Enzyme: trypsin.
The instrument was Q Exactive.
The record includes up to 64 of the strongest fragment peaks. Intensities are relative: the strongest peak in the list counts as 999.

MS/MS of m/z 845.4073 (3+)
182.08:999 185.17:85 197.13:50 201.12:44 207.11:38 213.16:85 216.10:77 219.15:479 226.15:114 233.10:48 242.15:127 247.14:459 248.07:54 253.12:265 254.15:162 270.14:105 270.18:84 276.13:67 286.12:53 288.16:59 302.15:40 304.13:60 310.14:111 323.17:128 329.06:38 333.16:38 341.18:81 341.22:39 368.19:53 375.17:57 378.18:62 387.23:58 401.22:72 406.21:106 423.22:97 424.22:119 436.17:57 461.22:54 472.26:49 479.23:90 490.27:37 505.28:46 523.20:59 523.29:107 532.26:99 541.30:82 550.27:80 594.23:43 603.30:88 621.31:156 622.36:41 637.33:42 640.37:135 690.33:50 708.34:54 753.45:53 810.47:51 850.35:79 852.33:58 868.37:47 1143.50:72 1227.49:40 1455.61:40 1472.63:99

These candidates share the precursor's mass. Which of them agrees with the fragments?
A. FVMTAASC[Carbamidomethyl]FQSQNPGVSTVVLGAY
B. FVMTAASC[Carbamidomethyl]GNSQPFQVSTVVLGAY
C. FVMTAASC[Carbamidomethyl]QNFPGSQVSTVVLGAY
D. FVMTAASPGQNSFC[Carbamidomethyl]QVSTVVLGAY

Answer: A
b and y ions matched: 13 for A, 11 for B, 11 for C and 10 for D.

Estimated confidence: high, 99%
Matched peaks:
y1: 182.08
internal-VL-28: 185.17
internal-TV: 201.12
internal-VL: 213.16
internal-QS: 216.10
a2: 219.15
internal-MT: 233.10
internal-LGA: 242.15
b2: 247.14
internal-SC[Carbamidomethyl]: 248.07
y2: 253.12
internal-PGV: 254.15
internal-VST-18: 270.14
internal-VLG: 270.18
internal-FQ: 276.13
internal-MTA-18: 286.12
internal-VST: 288.16
internal-MTA: 304.13
y3: 310.14
internal-PGVS: 341.18
internal-VLGA: 341.22
internal-NPGV: 368.19
internal-MTAA: 375.17
b3: 378.18
internal-VSTV: 387.23
y4: 423.22
internal-C[Carbamidomethyl]FQ: 436.17
b4-18: 461.22
b4: 479.23
internal-SC[Carbamidomethyl]FQ: 523.20
b5-18: 532.26
internal-PGVSTV: 541.30
b5: 550.27
b6-18: 603.30
b6: 621.31
b7-18: 690.33
b7: 708.34
b8-18: 850.35
b8: 868.37
b10: 1143.50
b13-17: 1455.61
b13: 1472.63